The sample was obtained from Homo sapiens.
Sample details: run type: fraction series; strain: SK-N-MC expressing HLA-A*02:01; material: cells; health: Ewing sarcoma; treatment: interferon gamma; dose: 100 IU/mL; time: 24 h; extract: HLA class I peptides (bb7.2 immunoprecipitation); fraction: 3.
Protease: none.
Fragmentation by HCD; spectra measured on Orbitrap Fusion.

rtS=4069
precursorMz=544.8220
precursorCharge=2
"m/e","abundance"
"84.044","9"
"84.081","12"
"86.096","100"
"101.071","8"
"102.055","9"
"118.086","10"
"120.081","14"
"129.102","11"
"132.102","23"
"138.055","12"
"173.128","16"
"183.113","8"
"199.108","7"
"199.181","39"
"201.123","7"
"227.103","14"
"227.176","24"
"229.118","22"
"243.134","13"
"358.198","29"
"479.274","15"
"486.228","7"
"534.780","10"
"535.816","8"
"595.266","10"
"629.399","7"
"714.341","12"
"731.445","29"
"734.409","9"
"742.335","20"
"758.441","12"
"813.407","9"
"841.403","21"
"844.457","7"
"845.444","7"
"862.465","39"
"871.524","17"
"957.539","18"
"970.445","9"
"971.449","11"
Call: LLQKFTPEI 0.99
PTMs: none
Formula: C52H85N11O14
Theoretical neutral mass: 1087.6277 Da
Error: +1.6 ppm
Share of listed intensity explained: 65%
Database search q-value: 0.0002
Taxon: Homo sapiens
Neutral mass: 1087.629 Da
Assignments: [(84.04, "E-H2O immonium"), (84.08, "K-NH3 immonium"), (86.10, "L/I immonium"), (101.07, "Q immonium"), (102.06, "E immonium"), (120.08, "F immonium"), (132.10, "y1"), (199.11, "TP internal"), (199.18, "a2"), (227.10, "PE internal"), (227.18, "b2"), (243.13, "y2-H2O"), (358.20, "y3"), (479.27, "b8++"), (535.82, "prec-H2O++"), (731.45, "b6"), (734.41, "y6"), (844.46, "y7-H2O"), (845.44, "y7-NH3"), (862.47, "y7"), (957.54, "b8")]